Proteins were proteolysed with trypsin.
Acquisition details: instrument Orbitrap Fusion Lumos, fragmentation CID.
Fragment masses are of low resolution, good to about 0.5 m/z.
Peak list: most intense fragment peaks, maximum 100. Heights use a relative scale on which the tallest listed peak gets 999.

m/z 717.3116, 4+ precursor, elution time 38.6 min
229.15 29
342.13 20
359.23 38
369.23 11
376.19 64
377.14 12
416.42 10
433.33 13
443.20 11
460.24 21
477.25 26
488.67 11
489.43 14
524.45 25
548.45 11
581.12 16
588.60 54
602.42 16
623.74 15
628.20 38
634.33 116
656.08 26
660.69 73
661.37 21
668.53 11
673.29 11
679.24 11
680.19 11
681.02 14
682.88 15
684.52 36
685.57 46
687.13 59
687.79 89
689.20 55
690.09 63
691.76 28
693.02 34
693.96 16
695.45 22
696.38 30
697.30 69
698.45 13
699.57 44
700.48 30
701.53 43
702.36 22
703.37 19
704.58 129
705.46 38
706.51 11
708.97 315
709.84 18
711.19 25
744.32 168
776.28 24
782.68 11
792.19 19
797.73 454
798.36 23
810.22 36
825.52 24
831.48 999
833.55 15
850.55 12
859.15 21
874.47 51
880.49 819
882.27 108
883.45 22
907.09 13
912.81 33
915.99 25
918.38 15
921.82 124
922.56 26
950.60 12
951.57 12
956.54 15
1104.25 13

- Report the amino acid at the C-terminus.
  K (lysine).

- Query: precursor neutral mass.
  2865.217 Da. Working: subtract the proton mass 1.00728 from the m/z, then multiply by 4.

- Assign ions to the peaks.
  695.45 (y4); 524.45 (y8²⁺); 882.27 (y14²⁺); 634.33 (y15³⁺ +H); 687.79 (y16³⁺ +C(cam)); 744.32 (y18³⁺ +VA); 797.73 (y19³⁺ +C(cam)); 880.49 (y21³⁺ +FT); 229.15 (b2 +NN); 477.25 (b4 +FT); 460.24 (b4-NH3); 831.48 (y20³⁺ or b22³⁺)

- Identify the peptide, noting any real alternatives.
  NNFTC(cam)VAC(cam)HPTEDC(cam)IASGHM(ox)DGK(tmt), 0.98

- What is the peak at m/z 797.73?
  At m/z 797.73: y19³⁺, corresponding to the last 19 residues (CVACHPTEDCIASGHMDGK), charge 3+.

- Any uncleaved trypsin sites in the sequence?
  Zero missed sites.

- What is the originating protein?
  WD repeat-containing protein 75 (WDR75, Q8IWA0), residues 204 to 226.

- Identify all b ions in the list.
  b2 and b4.